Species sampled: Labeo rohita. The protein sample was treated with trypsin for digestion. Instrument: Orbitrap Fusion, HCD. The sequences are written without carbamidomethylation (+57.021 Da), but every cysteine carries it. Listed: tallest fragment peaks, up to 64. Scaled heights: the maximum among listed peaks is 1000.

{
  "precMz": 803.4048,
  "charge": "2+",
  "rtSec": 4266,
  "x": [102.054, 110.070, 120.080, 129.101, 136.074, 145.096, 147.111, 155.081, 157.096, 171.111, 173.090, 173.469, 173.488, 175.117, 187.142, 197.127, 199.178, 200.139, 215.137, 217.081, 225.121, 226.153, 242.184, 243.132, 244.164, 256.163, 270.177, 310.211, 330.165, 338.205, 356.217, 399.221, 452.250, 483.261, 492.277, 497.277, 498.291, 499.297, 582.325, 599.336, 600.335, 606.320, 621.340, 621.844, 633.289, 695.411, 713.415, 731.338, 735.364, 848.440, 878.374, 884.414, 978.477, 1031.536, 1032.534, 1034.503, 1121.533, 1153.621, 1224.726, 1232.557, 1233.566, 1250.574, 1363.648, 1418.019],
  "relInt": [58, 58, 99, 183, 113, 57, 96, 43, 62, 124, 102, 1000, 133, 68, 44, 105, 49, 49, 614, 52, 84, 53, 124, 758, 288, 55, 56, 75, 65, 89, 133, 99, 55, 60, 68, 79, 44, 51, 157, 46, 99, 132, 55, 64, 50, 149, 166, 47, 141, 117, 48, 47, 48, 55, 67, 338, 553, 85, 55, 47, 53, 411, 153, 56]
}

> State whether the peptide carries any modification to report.
None to report.

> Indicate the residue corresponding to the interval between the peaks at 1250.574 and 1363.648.
Difference 113.074, in line with leucine or isoleucine (L/I) (residue mass 113.084).

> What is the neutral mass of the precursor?
The m/z less the proton mass (1.00728), all multiplied by 2, is 1604.795 Da.

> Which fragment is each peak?
102.054 is a1+ | 120.080 is immonium F | 129.101 is y1-H2O+ | 147.111 is y1+ | 215.137 is a2+ | 217.081 is ES internal | 225.121 is b2-H2O+ | 226.153 is y2-H2O+ | 243.132 is b2+ | 244.164 is y2+ | 330.165 is IES internal | 338.205 is b3-H2O+ | 356.217 is b3+ | 492.277 is y4+ | 606.320 is y5+ | 735.364 is y6+ | 848.440 is y7+ | 1034.503 is y9+ | 1121.533 is y10+ | 1232.557 is y11-H2O+ | 1233.566 is y11-NH3+ | 1250.574 is y11+ | 1363.648 is y12+

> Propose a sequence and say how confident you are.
{"ELIESGELENTFPK": "very strong"}

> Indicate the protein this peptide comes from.
Glutaredoxin-3 (ROHU_012058, A0A498LFT5), residues 197 to 210 (not unique: other genes encoding it, 1).

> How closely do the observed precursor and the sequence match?
Compared with the calculated m/z (803.4040), the error amounts to +1.0 ppm.

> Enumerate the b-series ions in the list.
b2 and b3.

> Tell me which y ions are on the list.
y1, y2, y4, y5, y6, y7, y9, y10, y11 and y12.